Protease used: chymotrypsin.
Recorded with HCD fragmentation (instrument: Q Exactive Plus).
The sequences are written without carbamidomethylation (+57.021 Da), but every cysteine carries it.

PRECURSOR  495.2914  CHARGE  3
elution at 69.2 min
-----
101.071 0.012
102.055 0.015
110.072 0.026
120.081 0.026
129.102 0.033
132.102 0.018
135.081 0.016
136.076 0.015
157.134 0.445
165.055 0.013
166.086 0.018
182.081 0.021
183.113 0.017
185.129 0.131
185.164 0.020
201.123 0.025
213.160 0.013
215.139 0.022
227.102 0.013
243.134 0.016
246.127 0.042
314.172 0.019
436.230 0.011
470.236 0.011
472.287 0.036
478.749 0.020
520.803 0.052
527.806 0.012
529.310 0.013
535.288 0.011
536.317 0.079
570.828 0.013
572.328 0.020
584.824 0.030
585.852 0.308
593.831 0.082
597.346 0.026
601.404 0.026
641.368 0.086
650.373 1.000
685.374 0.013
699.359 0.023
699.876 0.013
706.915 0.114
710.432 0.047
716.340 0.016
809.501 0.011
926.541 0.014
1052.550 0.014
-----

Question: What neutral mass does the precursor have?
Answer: It is 1482.852 Da, since (m/z − 1.00728) × 3 gives that value.

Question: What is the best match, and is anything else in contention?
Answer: ALEVQGRETRLVL [high]

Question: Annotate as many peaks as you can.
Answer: 101.071 (immonium Q); 102.055 (immonium E); 132.102 (y1); 157.134 (a2); 185.129 (b2); 213.160 (y2-H2O); 215.139 (LE-CO internal); 243.134 (LE internal); 314.172 (b3); 472.287 (y8(2+)); 527.806 (y9-NH3(2+)); 536.317 (y9(2+)); 585.852 (y10(2+)); 601.404 (y5); 641.368 (y11-H2O(2+)); 650.373 (y11(2+)); 706.915 (y12(2+)); 926.541 (y8-NH3)

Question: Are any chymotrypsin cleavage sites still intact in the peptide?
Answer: Yes; the enzyme missed 2, after L2 and L11.